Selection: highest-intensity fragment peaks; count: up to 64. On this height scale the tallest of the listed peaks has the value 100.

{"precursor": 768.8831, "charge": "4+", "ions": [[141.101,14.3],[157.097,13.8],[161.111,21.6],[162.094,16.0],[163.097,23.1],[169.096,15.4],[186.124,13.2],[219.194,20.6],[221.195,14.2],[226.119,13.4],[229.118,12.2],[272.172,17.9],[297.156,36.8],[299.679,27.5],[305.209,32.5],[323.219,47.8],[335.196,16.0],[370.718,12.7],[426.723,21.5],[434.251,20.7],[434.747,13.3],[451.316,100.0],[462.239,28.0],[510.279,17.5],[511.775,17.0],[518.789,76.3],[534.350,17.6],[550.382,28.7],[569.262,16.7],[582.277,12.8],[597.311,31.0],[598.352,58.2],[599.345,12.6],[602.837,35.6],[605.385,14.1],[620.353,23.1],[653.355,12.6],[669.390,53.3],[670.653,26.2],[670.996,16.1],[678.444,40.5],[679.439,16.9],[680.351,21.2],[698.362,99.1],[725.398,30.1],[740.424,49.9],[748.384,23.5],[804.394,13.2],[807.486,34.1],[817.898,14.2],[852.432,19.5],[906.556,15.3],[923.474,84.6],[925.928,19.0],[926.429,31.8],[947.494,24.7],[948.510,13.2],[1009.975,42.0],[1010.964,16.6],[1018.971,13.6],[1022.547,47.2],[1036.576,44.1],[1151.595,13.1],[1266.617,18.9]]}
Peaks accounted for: y1 +K[iTRAQ8plex] = 451.316 | y2 +M[Oxidation] = 598.352 | y2²⁺ = 299.679 | y3 +A = 669.390 | y3²⁺ = 335.196 | y4 +A = 740.424 | y4²⁺ = 370.718 | y5²⁺ +Q = 434.747 | y7 +PA = 1036.576 | y7²⁺ = 518.789 | y9²⁺ +PA = 602.837 | y10²⁺ +T = 653.355 | b1 +[iTRAQ8plex]-E = 434.251 | b2 +Y = 597.311 | b3 +T = 698.362 | b5 +PG = 852.432 | b6 +A = 923.474 | b7 +V = 1022.547 | b8 +E = 1151.595 | b9 +D = 1266.617 | y2-CH4SO = 534.350 | y7-NH3²⁺ = 510.279 | b3-H2O = 680.351 | PA-CO internal = 141.101 | PA internal = 169.096 | PGA internal = 226.119 | VE internal = 229.118 | PAQ internal = 297.156 | intact tag = 305.209
Best match: [iTRAQ8plex]-EYTPGAVEDADTVDTPAPAQAAM[Oxidation]K[iTRAQ8plex]
Chance of being right: 0.99
PTMs: an iTRAQ 8-plex tag on the N-terminus, oxidation on M23 and an iTRAQ 8-plex tag on K24; Elemental formula: C118[13C]14H210N32[15N]2O47S; Cleavages seen: 16 of 23; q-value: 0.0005; Protein match: Dihydrolipoamide acetyltransferase component of pyruvate dehydrogenase complex (DHLTA_1, B7FP61); Location: 228-251; Species: Phaeodactylum tricornutum; Precursor neutral mass: 3071.503 Da

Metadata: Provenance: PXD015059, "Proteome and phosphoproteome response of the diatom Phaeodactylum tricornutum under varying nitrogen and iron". The material is from Phaeodactylum tricornutum. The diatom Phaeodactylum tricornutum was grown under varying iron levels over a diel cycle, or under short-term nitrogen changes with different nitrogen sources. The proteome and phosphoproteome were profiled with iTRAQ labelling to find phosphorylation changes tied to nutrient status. Digestion of the proteins employed trypsin. Instrument | LTQ Orbitrap Velos.